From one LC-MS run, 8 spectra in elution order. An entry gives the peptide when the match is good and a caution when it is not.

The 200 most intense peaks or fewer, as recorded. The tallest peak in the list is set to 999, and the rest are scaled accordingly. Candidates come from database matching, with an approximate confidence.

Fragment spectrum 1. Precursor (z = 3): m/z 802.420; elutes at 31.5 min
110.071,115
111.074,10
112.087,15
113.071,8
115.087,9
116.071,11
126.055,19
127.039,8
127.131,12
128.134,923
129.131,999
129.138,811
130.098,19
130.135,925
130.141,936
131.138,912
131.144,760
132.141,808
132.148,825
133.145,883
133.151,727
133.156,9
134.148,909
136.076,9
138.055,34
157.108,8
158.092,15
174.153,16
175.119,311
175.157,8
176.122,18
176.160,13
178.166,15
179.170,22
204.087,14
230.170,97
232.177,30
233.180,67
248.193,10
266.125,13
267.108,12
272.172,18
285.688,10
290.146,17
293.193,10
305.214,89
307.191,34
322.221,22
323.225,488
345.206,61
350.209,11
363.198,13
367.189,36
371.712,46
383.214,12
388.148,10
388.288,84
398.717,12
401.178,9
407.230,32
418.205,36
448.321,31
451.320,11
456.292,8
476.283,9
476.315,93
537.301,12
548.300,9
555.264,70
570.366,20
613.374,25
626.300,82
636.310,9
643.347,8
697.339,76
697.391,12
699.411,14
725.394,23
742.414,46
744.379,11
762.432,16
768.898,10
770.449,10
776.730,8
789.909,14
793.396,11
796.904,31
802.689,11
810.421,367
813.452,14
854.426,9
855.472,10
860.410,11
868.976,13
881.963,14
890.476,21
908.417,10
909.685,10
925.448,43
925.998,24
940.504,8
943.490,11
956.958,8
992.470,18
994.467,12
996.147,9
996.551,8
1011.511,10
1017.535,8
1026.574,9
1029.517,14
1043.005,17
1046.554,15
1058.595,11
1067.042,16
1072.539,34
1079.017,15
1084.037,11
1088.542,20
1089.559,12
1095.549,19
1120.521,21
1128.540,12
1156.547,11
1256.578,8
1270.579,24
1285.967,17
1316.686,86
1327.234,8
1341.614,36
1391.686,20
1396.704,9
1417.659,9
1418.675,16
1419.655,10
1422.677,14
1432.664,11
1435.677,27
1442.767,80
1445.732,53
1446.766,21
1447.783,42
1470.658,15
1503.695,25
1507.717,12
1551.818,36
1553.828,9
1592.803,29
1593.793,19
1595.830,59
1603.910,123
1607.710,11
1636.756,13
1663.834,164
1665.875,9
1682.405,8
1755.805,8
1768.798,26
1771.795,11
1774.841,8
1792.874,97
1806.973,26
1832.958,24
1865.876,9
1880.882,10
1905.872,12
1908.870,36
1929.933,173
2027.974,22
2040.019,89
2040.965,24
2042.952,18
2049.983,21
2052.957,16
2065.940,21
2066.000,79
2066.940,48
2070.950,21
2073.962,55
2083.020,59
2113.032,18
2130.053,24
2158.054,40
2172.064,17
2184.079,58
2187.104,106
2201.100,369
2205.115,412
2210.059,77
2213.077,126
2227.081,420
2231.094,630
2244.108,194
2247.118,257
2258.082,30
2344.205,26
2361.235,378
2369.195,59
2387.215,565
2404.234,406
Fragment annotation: -
Plausible peptides: no peptide assigned

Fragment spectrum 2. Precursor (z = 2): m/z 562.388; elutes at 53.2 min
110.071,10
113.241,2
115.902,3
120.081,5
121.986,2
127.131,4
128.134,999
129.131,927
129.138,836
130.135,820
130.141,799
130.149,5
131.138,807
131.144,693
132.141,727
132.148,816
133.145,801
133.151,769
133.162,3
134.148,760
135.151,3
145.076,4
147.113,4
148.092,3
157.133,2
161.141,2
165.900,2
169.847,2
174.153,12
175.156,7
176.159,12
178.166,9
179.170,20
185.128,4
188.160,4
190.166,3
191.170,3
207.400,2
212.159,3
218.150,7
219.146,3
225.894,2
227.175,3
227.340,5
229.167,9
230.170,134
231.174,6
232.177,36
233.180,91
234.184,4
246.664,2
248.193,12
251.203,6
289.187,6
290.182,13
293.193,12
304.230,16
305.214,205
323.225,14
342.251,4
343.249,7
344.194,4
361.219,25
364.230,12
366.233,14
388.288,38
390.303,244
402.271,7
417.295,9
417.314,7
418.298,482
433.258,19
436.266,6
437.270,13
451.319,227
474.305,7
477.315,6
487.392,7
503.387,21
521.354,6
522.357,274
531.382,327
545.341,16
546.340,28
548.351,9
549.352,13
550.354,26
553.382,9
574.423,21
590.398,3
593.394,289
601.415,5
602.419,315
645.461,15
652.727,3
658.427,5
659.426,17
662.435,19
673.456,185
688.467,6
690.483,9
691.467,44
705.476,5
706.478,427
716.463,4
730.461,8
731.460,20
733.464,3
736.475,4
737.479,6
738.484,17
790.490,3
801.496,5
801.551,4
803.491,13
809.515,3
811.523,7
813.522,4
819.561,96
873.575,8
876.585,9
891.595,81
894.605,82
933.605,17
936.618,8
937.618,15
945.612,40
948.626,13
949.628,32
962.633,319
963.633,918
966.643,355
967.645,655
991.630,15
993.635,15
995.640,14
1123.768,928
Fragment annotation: -
Plausible peptides: unknown

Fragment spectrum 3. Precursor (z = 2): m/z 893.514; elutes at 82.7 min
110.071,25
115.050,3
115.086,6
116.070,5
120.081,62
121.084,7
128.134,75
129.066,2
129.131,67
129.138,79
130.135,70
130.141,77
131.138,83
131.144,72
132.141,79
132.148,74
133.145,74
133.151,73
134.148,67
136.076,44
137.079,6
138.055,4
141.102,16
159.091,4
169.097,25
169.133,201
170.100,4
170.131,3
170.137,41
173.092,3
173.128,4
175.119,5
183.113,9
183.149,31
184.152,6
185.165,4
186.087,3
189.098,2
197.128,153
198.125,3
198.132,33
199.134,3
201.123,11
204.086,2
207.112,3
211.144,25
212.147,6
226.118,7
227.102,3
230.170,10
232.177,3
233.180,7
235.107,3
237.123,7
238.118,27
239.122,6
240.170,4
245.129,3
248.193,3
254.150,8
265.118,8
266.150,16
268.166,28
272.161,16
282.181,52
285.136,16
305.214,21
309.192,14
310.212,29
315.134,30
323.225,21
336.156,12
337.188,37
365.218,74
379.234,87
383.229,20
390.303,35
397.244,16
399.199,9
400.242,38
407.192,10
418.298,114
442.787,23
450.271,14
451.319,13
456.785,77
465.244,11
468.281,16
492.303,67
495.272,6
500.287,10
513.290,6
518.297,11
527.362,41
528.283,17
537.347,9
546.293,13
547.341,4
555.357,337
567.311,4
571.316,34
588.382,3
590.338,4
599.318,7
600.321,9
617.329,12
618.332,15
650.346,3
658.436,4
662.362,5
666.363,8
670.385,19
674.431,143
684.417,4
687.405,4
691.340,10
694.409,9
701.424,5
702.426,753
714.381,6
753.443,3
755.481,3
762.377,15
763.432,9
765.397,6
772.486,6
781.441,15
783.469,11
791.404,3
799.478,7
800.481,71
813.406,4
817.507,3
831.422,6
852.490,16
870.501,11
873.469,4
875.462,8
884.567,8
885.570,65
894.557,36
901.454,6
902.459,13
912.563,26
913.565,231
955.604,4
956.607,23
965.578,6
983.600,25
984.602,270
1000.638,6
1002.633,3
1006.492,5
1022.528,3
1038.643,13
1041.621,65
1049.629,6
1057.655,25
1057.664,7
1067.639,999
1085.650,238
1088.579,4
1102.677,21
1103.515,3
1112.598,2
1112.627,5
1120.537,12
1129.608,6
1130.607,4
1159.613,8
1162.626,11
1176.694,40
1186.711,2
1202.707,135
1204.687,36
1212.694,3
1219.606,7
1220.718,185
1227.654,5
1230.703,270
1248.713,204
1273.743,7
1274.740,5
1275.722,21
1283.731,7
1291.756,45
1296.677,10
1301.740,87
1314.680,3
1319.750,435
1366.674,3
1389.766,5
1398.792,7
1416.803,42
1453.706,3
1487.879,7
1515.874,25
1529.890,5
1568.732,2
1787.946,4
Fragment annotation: -
Plausible peptides: none found

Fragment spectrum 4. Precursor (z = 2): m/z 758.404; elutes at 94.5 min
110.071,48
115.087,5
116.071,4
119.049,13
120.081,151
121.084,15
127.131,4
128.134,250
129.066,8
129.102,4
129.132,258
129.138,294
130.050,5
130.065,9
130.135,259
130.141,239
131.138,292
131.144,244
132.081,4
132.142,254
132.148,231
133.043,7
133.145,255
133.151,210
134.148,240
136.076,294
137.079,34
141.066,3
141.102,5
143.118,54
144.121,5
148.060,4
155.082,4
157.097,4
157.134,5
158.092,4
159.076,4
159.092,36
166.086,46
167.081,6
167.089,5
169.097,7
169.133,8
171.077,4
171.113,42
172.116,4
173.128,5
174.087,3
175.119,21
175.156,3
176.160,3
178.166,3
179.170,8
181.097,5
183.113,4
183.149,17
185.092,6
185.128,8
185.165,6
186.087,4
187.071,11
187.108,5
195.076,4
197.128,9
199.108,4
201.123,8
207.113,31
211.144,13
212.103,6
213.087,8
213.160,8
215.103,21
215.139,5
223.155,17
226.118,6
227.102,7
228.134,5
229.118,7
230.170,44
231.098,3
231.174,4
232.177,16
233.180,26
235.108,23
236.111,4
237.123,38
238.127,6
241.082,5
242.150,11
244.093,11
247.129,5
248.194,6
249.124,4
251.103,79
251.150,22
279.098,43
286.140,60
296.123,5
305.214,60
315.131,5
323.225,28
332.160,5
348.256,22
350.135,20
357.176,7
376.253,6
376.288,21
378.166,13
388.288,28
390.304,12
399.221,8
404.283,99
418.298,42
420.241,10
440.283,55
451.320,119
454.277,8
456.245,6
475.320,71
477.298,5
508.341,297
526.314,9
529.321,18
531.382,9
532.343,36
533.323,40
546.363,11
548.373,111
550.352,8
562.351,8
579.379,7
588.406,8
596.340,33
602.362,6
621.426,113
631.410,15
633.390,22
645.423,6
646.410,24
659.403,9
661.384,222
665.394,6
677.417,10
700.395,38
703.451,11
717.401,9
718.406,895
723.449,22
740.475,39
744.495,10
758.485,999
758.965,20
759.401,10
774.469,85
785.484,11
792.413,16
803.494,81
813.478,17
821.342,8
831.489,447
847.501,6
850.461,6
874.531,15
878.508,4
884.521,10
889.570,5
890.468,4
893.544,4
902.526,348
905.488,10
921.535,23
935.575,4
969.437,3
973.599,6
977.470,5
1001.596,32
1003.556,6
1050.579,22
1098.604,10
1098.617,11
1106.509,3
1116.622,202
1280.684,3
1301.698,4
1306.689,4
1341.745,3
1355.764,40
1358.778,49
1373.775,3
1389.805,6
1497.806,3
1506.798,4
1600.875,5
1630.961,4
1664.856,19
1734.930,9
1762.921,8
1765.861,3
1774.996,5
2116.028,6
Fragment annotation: -
Plausible peptides: unidentified

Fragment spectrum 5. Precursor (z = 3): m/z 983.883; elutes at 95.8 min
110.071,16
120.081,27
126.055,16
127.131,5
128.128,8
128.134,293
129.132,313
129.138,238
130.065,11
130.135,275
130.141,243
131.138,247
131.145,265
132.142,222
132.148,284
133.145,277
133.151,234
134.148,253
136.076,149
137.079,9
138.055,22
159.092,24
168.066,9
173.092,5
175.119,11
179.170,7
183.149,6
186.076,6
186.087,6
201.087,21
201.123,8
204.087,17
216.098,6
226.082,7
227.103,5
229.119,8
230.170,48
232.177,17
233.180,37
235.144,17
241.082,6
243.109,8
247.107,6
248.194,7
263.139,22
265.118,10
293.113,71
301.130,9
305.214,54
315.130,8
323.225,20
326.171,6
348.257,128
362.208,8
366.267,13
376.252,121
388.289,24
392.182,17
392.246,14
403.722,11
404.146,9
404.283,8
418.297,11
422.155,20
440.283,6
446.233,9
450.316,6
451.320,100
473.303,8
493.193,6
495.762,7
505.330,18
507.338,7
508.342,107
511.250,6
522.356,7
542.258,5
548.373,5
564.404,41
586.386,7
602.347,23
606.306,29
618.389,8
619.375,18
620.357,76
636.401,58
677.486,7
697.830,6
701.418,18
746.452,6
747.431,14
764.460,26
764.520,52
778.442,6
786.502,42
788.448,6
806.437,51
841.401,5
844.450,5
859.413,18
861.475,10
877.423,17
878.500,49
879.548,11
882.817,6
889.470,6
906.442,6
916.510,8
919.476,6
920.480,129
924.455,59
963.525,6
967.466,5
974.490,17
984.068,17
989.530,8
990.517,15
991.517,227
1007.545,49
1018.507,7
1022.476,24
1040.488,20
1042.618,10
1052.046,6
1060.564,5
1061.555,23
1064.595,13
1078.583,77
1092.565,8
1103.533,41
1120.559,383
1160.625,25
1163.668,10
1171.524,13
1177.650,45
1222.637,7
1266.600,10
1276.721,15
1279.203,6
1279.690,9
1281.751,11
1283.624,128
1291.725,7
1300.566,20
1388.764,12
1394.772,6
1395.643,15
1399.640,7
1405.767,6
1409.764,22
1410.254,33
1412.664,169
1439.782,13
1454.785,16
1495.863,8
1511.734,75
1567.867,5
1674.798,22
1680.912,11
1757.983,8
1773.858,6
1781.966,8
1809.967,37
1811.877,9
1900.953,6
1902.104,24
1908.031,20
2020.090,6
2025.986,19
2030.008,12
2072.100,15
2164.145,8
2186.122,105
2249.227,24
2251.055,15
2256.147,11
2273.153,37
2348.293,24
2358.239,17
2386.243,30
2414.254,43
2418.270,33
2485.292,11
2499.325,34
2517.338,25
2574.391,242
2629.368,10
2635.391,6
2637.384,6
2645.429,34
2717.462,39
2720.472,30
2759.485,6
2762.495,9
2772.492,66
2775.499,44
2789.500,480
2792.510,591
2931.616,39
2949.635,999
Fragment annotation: -
Plausible peptides: unassigned

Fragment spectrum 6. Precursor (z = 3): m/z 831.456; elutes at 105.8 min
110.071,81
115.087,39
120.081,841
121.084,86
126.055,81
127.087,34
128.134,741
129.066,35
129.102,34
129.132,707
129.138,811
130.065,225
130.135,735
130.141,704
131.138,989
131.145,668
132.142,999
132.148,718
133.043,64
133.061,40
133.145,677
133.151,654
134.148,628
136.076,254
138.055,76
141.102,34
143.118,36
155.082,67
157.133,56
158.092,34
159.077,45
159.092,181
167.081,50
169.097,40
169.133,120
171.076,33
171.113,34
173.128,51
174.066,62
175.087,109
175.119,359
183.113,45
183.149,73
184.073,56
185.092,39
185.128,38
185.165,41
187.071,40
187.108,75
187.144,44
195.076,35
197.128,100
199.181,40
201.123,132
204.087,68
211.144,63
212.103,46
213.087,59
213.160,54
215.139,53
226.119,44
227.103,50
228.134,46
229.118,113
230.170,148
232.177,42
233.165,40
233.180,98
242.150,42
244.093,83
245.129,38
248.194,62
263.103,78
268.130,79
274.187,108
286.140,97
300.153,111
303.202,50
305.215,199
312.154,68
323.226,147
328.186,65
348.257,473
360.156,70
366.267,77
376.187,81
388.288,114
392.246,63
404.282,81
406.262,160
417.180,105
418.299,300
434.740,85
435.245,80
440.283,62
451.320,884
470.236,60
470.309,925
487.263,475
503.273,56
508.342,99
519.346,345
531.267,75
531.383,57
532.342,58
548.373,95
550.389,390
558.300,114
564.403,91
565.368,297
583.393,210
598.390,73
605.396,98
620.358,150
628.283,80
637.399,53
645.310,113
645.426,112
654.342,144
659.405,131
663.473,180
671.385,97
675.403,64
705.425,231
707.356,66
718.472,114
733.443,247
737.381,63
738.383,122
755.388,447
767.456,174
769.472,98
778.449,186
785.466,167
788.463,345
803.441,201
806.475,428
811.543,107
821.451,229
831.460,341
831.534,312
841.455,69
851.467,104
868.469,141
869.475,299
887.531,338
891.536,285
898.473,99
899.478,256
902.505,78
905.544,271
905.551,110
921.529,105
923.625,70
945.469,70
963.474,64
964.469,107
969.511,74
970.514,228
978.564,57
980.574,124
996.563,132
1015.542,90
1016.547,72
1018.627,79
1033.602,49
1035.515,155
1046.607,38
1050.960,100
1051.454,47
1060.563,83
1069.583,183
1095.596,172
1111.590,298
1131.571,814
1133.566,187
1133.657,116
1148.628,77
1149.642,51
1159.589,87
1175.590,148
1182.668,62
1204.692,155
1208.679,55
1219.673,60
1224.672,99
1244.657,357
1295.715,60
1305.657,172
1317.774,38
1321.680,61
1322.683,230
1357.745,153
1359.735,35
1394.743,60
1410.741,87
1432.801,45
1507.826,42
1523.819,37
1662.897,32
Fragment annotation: 175.119 [y1]; 274.187 [y2]; 470.309 [y4]; 406.262 [b1]; 519.346 [b2]; 705.425 [b3]; 806.475 [b4]; 158.092 [y1-NH3]; 788.463 [b4-H2O]; 831.460 [parent+++]; 159.092 [Imm-W]; 305.215 [intact tag]; 128.134 [reporter ion]; 129.132 [reporter ion]; 129.138 [reporter ion]; 130.135 [reporter ion]; 130.141 [reporter ion]; 131.138 [reporter ion]; 131.145 [reporter ion]; 132.142 [reporter ion]; 132.148 [reporter ion]; 133.145 [reporter ion]; 133.151 [reporter ion]; 134.148 [reporter ion]
Plausible peptides:
* [+304.2071]-TLWTILDVTDQM[+15.9949]WVPVVR (confidence 0.75)
* none of these (confidence 0.25)

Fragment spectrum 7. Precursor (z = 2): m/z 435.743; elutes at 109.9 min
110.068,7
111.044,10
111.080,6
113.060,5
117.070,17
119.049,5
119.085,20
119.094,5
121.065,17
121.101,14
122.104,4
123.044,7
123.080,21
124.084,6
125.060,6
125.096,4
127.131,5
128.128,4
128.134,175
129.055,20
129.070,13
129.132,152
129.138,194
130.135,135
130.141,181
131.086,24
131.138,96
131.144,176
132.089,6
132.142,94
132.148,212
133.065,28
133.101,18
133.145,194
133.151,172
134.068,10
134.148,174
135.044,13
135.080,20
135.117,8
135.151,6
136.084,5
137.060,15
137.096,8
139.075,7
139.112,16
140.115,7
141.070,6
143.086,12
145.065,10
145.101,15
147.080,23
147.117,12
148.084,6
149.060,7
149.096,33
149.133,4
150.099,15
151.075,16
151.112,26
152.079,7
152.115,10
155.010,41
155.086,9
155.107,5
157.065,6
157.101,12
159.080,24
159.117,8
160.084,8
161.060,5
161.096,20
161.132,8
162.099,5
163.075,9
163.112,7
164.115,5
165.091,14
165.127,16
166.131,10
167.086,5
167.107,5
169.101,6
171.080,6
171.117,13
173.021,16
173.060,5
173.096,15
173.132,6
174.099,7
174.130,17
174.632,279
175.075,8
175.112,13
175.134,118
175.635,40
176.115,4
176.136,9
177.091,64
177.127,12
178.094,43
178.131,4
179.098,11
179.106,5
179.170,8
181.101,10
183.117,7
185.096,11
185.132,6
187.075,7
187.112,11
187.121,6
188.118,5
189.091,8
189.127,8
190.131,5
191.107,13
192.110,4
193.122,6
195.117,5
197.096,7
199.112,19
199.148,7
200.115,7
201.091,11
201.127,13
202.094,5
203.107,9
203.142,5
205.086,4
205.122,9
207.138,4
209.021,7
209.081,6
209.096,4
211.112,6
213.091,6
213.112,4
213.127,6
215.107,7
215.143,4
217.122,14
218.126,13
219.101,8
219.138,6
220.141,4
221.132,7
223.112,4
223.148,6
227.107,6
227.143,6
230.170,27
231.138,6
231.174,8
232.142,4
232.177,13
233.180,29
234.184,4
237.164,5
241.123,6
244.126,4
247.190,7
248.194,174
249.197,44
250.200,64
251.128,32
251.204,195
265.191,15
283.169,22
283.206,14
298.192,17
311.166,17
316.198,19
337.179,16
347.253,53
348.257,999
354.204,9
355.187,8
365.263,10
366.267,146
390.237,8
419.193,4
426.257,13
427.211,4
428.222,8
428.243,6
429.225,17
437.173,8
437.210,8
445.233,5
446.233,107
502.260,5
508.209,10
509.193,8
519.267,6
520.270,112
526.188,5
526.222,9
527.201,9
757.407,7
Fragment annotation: -
Plausible peptides: no reliable match

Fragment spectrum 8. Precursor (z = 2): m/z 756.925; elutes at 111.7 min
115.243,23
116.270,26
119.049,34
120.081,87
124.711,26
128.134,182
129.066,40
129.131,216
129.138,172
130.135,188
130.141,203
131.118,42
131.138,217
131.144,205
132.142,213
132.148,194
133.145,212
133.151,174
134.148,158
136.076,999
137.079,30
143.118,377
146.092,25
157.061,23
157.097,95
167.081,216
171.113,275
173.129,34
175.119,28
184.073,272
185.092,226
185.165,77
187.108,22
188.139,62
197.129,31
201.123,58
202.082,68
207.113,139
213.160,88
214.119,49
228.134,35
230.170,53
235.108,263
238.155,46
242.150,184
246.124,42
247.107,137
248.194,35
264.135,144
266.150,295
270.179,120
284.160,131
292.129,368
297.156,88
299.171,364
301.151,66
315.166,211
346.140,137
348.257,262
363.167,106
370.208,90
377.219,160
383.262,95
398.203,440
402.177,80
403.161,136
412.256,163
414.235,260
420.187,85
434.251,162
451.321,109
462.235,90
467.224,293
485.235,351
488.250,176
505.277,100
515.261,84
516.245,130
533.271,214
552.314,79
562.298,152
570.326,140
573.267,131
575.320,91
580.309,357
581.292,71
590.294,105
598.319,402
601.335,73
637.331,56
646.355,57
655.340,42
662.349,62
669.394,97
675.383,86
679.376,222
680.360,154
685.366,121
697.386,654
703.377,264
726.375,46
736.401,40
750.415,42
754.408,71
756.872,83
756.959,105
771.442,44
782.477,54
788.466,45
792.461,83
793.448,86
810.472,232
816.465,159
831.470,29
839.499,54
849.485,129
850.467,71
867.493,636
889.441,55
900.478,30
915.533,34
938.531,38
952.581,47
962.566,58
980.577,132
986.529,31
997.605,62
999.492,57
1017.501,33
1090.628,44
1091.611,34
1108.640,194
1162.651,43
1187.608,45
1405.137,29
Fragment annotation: -
Plausible peptides: unknown

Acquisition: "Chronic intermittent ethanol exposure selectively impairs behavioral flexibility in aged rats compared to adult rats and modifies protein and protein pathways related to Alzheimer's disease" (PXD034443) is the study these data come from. The specimen is from Rattus norvegicus. Experimental condition: material: hippocampus; time: aged (70 weeks old at start); tmt mix: ethanol gavage and water gavage rats; fraction: 20. Proteins were subjected to digestion with trypsin. Mass spectrometer used: Q Exactive HF.